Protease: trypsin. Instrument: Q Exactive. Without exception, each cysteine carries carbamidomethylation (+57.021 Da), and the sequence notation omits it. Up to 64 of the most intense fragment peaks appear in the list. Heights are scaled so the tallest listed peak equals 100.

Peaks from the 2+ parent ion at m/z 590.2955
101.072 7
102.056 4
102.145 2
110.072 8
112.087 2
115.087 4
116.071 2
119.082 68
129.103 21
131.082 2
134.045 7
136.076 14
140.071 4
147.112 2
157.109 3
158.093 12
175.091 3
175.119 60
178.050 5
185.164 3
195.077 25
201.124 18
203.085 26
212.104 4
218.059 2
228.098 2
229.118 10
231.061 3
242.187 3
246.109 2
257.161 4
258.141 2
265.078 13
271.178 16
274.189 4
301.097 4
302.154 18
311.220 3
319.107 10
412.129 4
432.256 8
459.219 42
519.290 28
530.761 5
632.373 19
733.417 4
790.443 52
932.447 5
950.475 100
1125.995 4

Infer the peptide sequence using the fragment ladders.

Neutral mass 1178.576 Da (precursor m/z 590.2955, 2+).

The y-ion series, read from the C-terminus, with a start of 19.018 (water plus a proton):
y1 175.119: +156.101 = R
y2 274.189: +99.070 = V
y4 432.256: +158.067 = possibly A + S, or G + T
y5 519.290: +87.034 = S
y6 632.373: +113.083 = L/I
y7 733.417: +101.044 = T
y8 790.443: +57.026 = G
y9 950.475: +160.032 = C(+57.02)
Mass difference, last y ion to MH+: 229.11 = possibly Q + T

So far the sequence reads [229.11]CGTLS[158.067]VR, with masses in place of the unread parts. I and L are not distinguished.

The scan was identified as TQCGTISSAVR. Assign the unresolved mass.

229.11 Da is TQ, whose residues add up to 229.106.
158.067 Da is SA, whose residues add up to 158.069.
Peptide mass: 1178.571 Da (calculated).

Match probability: 0.99
What each peak is: 950.475: y9; 175.119: y1; 790.443: y8; 519.290: y5; 632.373: y6; 201.124: internal IS; 158.093: y1-NH3; 319.107: internal CGT; 432.256: y4; 101.072: immonium Q; 530.761: y10-H2O²⁺; 301.097: internal CGT-H2O; 257.161: y2-NH3; 212.104: b2-H2O; 733.417: y7; 274.189: y2; 157.109: y1-H2O; 228.098: internal SSA-H2O; 112.087: immonium R-NH3; 246.109: internal SSA; 218.059: internal CG